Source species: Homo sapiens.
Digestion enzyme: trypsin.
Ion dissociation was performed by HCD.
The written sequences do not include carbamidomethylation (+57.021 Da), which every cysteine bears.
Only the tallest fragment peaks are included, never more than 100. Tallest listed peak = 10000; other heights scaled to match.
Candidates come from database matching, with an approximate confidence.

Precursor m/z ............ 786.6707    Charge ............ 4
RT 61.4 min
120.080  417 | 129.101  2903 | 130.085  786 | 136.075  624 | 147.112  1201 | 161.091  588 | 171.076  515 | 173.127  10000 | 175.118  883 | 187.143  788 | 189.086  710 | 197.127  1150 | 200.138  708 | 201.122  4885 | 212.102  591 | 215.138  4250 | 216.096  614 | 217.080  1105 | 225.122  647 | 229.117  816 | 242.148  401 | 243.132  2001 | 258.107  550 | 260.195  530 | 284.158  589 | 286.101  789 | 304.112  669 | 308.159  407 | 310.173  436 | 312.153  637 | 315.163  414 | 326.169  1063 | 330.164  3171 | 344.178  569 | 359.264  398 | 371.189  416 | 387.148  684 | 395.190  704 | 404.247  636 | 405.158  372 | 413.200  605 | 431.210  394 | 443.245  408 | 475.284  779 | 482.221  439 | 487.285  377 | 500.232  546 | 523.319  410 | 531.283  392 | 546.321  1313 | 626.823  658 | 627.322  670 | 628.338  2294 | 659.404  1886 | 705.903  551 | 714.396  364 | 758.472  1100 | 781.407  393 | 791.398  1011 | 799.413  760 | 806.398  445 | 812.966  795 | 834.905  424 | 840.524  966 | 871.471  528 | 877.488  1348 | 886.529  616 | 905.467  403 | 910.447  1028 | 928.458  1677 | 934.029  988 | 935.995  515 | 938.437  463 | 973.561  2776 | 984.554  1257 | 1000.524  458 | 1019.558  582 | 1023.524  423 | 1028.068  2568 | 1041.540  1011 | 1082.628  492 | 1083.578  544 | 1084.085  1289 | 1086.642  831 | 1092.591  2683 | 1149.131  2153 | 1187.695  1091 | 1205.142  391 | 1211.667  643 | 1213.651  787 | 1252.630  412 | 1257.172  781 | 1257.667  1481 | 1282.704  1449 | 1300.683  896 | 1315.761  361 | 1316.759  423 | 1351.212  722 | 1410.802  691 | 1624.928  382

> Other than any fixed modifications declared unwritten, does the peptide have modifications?
Yes. Mods: deamidation on Q3.

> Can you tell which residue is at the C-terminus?
Lysine, K.

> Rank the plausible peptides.
1) TVQ[Deamidated]LTSSELESTLETLKAENQPIRDVLK: confident

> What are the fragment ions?
* 173.127 = a2
* 201.122 = b2
* 215.138 = internal LT
* 330.164 = b3
* 129.101 = y1-H2O
* 1092.591 = y19²⁺
* 1028.068 = y18²⁺
* 1149.131 = y20²⁺
* 243.132 = internal Q[Deamidated]L
* 1257.667 = y22²⁺ iso1
* 1282.704 = y11
* 877.488 = y15²⁺
* 1084.085 = y19-NH3²⁺
* 984.554 = y17²⁺
* 147.112 = y1
* 197.127 = internal LT-H2O
* 217.080 = internal SE
* 326.169 = internal Q[Deamidated]LT-H2O
* 934.029 = y16²⁺
* 840.524 = y7
* 1300.683 = y23²⁺
* 229.117 = internal VQ[Deamidated]
* 812.966 = y14²⁺
* 286.101 = internal SSE-H2O
* 187.143 = internal LT-CO
* 1213.651 = y21²⁺
* 130.085 = y1-NH3
* 1257.172 = y22²⁺
* 1351.212 = y24²⁺
* 189.086 = internal TS
* 200.138 = internal KA
* 1410.802 = y12
* 304.112 = internal SSE
* 1211.667 = y10
* 312.153 = b3-H2O
* 161.091 = internal TS-CO
* 1019.558 = y18-NH3²⁺
* 344.178 = internal Q[Deamidated]LT
* 705.903 = y12²⁺
* 1083.578 = y19-H2O²⁺
* 260.195 = y2
* 171.076 = internal TS-H2O
* 1082.628 = y9
* 443.245 = b4
* 359.264 = y3
* 431.210 = internal Q[Deamidated]LTS
* 1205.142 = y21-NH3²⁺
* 1624.928 = y14
* 405.158 = internal TSSE

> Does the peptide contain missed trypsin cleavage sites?
Yes: after K17 and R24 (2 in all).